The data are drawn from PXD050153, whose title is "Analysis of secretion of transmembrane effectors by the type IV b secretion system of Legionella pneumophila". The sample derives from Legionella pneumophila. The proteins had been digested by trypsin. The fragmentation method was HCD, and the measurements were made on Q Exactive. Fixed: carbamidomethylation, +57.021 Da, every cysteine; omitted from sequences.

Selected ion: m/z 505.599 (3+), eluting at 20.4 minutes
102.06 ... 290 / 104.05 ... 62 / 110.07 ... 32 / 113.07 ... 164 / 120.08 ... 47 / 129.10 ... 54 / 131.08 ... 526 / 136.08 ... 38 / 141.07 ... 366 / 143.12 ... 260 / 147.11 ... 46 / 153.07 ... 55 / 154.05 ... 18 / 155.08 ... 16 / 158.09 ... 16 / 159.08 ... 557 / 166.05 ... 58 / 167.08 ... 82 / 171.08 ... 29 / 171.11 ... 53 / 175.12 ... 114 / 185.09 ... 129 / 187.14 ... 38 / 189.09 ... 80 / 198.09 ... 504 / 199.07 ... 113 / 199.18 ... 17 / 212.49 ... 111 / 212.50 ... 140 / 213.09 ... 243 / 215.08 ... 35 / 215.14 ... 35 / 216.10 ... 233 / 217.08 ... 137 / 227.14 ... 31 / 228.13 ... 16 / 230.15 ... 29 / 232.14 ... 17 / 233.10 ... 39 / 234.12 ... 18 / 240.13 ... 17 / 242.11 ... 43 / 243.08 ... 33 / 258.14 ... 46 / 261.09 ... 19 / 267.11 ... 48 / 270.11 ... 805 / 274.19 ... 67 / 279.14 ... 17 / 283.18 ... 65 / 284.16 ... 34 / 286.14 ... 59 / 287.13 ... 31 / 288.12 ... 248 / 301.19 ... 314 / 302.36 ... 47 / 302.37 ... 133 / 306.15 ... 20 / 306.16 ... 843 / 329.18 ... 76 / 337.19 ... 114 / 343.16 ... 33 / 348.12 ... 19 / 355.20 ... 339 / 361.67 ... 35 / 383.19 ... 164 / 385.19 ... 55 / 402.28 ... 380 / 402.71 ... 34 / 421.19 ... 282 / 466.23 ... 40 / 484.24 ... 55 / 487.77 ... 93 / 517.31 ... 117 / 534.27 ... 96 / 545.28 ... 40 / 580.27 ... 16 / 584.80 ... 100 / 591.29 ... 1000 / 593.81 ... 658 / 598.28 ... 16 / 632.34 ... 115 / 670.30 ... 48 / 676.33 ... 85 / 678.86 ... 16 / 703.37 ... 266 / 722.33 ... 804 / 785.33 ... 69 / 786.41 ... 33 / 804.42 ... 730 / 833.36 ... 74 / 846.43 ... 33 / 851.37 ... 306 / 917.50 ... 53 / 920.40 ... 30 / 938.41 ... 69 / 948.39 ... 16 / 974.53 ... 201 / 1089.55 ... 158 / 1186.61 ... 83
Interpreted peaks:
147.11,y1+ +K
402.28,y3+ +VR
517.31,y4+ +D
632.34,y5+ +D
703.37,y6+ +A
804.42,y7+ +T
402.71,y7++
917.50,y8+ +I
974.53,y9+ +G
487.77,y9++
1089.55,y10+ +D
545.28,y10++
1186.61,y11+ +P
593.81,y11++
678.86,y13++ +GL
159.08,b2+ +AS
216.10,b3+ +G
329.18,b4+ +L
598.28,b7+ +PDG
129.10,y1-H2O+
786.41,y7-H2O+
584.80,y11-H2O++
141.07,b2-H2O+
198.09,b3-H2O+
580.27,b7-H2O+
676.33,b14-NH3++
131.08,a2+
301.19,a4+
240.13,SGL-H2O internal
258.14,SGL internal
270.11,PDG internal
286.14,DGI internal
355.20,SGLP internal
383.19,GLPD internal
484.24,PDGIT internal
Candidate: ASGLPDGITADDVRK, confident, 99%
Chemical formula: C63H107N19O24 | Monoisotopic mass: 1513.7736 Da | Bond coverage: 12 of 14 | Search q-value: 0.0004 | Residues the ladder does not order: A1-S2, V13-R14
Another precursor seems to contribute: ASEMGLDMR/2 at m/z 505.23, with y1+ 175.12, b3+ 288.12, y2+ 306.16, y3+ 421.19, y4+ 534.27, y5+ 591.29, y6+ 722.33, y7+ 851.37, y8+ 938.41